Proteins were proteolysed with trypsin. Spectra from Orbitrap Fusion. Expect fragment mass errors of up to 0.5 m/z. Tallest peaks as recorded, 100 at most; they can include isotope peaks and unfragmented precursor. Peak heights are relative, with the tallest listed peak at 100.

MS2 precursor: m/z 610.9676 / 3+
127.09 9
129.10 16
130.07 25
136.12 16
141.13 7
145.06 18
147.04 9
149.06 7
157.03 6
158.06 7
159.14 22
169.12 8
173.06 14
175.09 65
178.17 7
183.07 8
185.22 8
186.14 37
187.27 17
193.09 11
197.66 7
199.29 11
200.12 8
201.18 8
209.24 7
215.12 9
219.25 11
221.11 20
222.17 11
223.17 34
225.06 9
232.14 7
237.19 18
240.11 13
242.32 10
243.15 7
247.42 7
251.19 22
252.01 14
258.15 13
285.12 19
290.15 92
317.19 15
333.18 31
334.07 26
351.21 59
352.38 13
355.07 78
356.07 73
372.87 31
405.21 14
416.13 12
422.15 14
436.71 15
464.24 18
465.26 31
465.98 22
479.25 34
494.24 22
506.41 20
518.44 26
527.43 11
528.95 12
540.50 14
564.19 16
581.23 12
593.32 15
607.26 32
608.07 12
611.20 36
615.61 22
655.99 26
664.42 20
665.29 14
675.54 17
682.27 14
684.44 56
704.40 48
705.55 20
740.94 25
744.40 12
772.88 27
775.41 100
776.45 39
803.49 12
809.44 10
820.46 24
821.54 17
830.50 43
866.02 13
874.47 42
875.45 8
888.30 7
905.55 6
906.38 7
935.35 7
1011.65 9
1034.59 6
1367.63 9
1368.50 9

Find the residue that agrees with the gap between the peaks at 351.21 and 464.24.
Spacing 113.03 -> leucine or isoleucine (L/I), residue mass 113.08.

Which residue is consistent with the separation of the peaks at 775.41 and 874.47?
The interval measures 99.06 and matches valine (V), residue mass 99.07.

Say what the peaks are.
y1-17 158.06 | W immonium 159.14 | y1 175.09 | a2 186.14 | y2 290.15 | b3-18 333.18 | b3 351.21 | b3 iso1 352.38 | y3 405.21 | b4 464.24 | b9^2+ 479.25 | y8^2+ 506.41 | b10^2+ 528.95 | b11^2+ or y9^2+ 564.19 | y10^2+ 607.26 | y11^2+ 655.99 | y12^2+ 684.44 | y5 704.40 | y5 iso1 705.55 | y13^2+ 740.94 | y6 775.41 | y6 iso1 776.45 | y14^2+ 809.44 | b8 820.46 | y7 874.47 | y7 iso1 875.45 | y8 1011.65 | y12 1367.63 | y12 iso1 1368.50

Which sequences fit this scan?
{"NVHIGPSDHVAWLDDR": "99%"}